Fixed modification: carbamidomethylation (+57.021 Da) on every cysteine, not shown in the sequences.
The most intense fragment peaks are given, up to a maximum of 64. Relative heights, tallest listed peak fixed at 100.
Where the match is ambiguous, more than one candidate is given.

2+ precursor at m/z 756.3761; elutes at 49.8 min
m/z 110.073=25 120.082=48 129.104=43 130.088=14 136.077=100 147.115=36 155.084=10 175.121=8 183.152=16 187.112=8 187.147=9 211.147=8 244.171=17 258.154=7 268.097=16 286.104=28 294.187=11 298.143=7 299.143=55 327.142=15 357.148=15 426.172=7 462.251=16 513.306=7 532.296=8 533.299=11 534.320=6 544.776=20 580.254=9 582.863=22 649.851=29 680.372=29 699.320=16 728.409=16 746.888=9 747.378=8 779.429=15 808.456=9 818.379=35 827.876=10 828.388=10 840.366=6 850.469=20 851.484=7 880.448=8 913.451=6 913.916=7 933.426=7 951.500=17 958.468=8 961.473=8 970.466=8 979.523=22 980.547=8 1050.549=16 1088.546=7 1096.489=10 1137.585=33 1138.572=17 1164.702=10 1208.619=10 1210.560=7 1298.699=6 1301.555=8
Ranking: {"DSTASAEAVFASEVK": "high"}
PTMs: none
Chemical formula: C64H102N16O26
Monoisotopic mass: 1510.7151 Da
Explained intensity: 32%
Bonds covered: 10 of 14
Protein match: rRNA 2'-O-methyltransferase fibrillarin (FBL, P22087)
Location: 270-284
Protein's organism: Homo sapiens
Specificity: one end was not made by the enzyme
Peak annotations: y1 147.115, y4 462.251, y5 533.299, y6 680.372, y7 779.429, y8 850.469, y9 979.523, y10 1050.549, y11 1137.585, y12 1208.619, y1-H2O 129.104, y1-NH3 130.088, b3-H2O 286.104, imm. F 120.082

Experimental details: The sample was sourced from Homo sapiens. Recorded for this sample: strain: HK-2; material: cells; treatment: sodium oxalate. The digesting enzyme was trypsin. Fragment spectra were generated by HCD and measured on Q Exactive.